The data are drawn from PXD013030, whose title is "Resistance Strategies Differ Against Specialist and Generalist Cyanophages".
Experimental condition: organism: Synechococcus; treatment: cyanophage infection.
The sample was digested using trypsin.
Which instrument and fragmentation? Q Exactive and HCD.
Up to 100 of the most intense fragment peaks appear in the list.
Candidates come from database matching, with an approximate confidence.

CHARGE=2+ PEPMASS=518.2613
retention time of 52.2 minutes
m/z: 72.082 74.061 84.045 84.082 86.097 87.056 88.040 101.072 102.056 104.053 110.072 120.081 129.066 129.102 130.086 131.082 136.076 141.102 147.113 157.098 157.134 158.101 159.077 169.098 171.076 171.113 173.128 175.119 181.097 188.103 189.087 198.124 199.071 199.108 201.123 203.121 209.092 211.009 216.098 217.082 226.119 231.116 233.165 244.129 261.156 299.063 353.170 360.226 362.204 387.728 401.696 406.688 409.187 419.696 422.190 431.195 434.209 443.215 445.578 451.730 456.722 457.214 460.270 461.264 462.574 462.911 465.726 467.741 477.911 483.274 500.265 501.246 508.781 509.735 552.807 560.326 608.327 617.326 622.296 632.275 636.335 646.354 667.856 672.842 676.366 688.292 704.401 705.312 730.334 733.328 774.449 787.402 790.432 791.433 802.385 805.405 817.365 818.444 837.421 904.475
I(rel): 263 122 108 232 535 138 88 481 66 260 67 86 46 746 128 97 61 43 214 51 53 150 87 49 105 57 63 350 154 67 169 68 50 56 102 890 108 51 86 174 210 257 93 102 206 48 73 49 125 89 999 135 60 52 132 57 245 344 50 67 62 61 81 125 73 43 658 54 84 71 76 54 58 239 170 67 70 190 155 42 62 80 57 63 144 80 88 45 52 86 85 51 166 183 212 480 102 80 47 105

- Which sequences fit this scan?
  MVESQVTNK
Probability correct: 99%
Close rivals: -

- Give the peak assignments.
  a2 (203.121), y1-H2O (129.102), Imm-Q (101.072), y7 (805.405), Imm-V (72.082), Imm-M (104.053), b2 (231.116), Imm-K-NH3 (84.082), y1 (147.113), y2 (261.156), y6 (676.366), Imm-N (87.056), y1-NH3 (130.086), y3 (362.204), Imm-T (74.061), Imm-E-H2O (84.045), y8 (904.475), y2-NH3 (244.129), Imm-E (102.056), y7-H2O (787.402)

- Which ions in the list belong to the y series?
  y1, y2, y3, y6, y7 and y8.

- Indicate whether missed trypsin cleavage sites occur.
  No site was missed.

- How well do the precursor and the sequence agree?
  Computed m/z 518.2606, giving +1.4 ppm error.